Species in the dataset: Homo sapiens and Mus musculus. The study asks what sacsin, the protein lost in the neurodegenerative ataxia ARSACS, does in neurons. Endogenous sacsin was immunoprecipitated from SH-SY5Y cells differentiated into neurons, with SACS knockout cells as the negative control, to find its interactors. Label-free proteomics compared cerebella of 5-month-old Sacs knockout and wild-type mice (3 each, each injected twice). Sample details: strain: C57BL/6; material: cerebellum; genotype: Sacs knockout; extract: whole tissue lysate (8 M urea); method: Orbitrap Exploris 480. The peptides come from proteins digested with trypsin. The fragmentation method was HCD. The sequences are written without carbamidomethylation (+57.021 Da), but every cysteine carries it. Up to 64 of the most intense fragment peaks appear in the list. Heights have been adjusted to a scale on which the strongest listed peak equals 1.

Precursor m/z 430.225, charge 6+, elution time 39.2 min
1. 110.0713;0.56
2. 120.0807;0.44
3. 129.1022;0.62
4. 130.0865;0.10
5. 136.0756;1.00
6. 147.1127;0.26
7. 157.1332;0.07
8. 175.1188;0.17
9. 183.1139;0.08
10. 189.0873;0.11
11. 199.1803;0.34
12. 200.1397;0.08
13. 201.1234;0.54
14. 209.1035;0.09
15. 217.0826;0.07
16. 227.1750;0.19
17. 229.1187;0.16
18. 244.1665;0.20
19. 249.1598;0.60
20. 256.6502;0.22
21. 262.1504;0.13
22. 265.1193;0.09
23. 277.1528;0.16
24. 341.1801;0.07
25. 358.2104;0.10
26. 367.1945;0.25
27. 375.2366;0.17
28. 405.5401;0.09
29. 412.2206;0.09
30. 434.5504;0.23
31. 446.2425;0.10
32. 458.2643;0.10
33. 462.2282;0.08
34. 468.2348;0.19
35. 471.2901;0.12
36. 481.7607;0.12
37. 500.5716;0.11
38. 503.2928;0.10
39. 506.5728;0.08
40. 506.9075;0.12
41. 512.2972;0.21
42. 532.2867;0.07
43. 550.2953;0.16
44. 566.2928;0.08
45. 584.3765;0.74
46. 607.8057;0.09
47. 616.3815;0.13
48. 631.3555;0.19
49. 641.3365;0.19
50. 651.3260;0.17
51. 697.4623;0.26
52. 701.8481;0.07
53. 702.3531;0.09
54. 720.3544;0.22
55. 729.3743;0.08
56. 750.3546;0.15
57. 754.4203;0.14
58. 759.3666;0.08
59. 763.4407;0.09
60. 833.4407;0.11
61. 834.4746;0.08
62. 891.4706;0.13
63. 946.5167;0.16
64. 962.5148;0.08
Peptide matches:
1) ILAKYEIDLDTSDHAHLEHISR [0.99]
Elemental formula: C113H178N32O37 | Explained intensity: 57% | Backbone bonds with an ion: 15 of 21 | Neutral mass: 2575.306 Da | Stretches of unproven order: A3-D8
Interpreted peaks: 110.0713 [immonium H], 136.0756 [immonium Y], 175.1188 [y1], 183.1139 [internal IS-H2O], 189.0873 [internal TS], 199.1803 [a2], 200.1397 [internal AK], 201.1234 [internal IS], 209.1035 [internal HA], 217.0826 [internal DT], 227.1750 [b2], 229.1187 [internal ID], 256.6502 [y4++], 262.1504 [y2], 358.2104 [y3-NH3], 367.1945 [y9+++], 375.2366 [y3], 405.5401 [y10+++], 434.5504 [y11+++], 446.2425 [y7++], 468.2348 [y12+++], 481.7607 [y8++], 506.5728 [y13+++], 506.9075 [y13+++ iso1], 512.2972 [y4], 550.2953 [y9++], 607.8057 [y10++], 641.3365 [y5], 651.3260 [y11++], 701.8481 [y12++], 702.3531 [y12++ iso1], 750.3546 [y13-H2O++], 754.4203 [y6], 759.3666 [y13++], 891.4706 [y7], 946.5167 [b8], 962.5148 [y8]